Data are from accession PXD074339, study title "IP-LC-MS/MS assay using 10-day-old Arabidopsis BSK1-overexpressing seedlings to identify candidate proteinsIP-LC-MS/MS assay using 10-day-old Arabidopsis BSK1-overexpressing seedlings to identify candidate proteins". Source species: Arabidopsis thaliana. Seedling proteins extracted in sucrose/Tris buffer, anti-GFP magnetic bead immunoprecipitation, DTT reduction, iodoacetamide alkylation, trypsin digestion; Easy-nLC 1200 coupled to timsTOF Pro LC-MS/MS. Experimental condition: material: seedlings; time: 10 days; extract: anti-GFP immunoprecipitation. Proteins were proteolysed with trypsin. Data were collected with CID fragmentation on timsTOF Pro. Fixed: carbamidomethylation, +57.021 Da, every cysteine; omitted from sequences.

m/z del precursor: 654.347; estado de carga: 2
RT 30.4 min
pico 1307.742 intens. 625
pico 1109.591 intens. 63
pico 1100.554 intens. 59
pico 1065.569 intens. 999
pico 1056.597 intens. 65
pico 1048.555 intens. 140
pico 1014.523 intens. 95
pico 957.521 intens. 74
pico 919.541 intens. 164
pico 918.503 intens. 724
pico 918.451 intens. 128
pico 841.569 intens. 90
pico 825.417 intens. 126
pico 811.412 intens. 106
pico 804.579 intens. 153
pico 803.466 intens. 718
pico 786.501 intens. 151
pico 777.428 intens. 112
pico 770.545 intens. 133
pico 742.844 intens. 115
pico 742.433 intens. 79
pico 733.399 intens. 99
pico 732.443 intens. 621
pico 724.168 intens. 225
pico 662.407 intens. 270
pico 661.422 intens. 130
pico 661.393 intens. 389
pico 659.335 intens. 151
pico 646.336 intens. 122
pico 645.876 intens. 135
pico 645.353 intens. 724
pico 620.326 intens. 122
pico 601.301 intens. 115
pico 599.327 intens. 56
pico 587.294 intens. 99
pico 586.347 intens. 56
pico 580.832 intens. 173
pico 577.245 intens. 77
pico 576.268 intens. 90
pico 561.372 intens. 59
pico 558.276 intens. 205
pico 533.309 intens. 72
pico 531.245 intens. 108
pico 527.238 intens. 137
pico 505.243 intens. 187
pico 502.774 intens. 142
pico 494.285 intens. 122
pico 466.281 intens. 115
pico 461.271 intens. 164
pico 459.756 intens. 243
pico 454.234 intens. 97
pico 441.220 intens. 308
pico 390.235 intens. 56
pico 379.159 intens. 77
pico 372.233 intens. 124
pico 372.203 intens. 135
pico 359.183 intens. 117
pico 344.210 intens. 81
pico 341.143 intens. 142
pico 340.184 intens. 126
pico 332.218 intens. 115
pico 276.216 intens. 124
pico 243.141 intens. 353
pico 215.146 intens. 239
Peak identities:
y3 +DKK 390.235
y4 +A 461.271
y6 +TV 661.393
y7 +A 732.443
y8 +A 803.466
y9 +D 918.503
y9^2 459.756
y10 +F 1065.569
b5 576.268
b9 918.451
y3-H2O 372.233
y10-NH3 1048.555
y11-H2O^2 580.832
parent-H2O^2 645.353
Call: ELFDAATVADKK
Match confidence: 0.99
Alternatives: none
Mods: none
Explained intensity: 43%
Backbone bonds with an ion: 7 of 11
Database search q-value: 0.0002